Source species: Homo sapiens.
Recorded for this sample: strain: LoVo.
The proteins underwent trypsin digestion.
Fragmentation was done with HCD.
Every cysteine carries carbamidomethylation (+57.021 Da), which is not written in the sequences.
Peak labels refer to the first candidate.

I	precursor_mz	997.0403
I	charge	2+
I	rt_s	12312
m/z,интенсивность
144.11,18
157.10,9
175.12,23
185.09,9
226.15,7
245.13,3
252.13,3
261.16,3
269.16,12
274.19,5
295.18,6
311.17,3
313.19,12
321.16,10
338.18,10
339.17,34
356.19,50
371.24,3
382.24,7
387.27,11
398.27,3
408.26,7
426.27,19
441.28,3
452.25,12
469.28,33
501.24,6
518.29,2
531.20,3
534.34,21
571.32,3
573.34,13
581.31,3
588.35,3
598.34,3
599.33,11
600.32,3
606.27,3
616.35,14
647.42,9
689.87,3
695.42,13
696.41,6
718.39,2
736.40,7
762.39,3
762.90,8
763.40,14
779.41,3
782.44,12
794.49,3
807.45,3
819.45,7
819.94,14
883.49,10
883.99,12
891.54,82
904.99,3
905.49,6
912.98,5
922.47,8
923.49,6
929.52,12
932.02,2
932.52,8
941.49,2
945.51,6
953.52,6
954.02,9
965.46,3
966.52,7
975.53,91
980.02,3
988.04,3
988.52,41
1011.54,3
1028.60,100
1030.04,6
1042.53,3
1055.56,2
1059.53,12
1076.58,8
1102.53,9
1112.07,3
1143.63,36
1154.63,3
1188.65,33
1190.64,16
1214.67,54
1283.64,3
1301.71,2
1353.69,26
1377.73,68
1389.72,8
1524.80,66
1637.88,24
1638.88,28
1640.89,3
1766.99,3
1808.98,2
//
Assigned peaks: 175.12 -> y1 +R | 274.19 -> y2 +V | 387.27 -> y3 +L | 534.34 -> y4 +F | 647.42 -> y5 +I | 794.49 -> y6 +F | 891.54 -> y7 +P | 1028.60 -> y8 +H | 1143.63 -> y9 +D | 1214.67 -> y10 +A | 1377.73 -> y11 +Y | 1524.80 -> y12 +F | 762.90 -> y12 2+ | 1637.88 -> y13 +L | 819.45 -> y13 2+ | 883.49 -> y14 2+ +K | 932.02 -> y15 2+ +P | 356.19 -> b3 +[Carbamyl]-SPK | 469.28 -> b4 +L | 616.35 -> b5 +F | 779.41 -> b6 +Y | 1102.53 -> b9 +ADH | 338.18 -> b3-H2O | 339.17 -> b3-NH3 | 452.25 -> b4-NH3 | 598.34 -> b5-H2O | 762.39 -> b6-NH3 | 441.28 -> a4 | 588.35 -> a5 | 988.04 -> precursor-H2O 2+ | 988.52 -> precursor-NH3 2+ | 226.15 -> int PK | 245.13 -> int PF | 261.16 -> int LF | 763.40 -> y12 2+ isotope | 819.94 -> y13 2+ isotope | 883.99 -> y14 2+ isotope | 1638.88 -> y13 isotope
Putative peptide: [Carbamyl]-SPKLFYADHPFIFLVR (confidence 0.85) or SPK[Carbamyl]LFYADHPFIFLVR (confidence 0.15)
The fragments leave the site open.
Formula: C98H141N23O22; Monoisotopic mass: 1992.0622 Da; Cleavages seen: 15 of 15; Source protein: Serpin H1 (SERPINH1, P50454); Position in protein: 378-393; Neutral mass: 1992.066 Da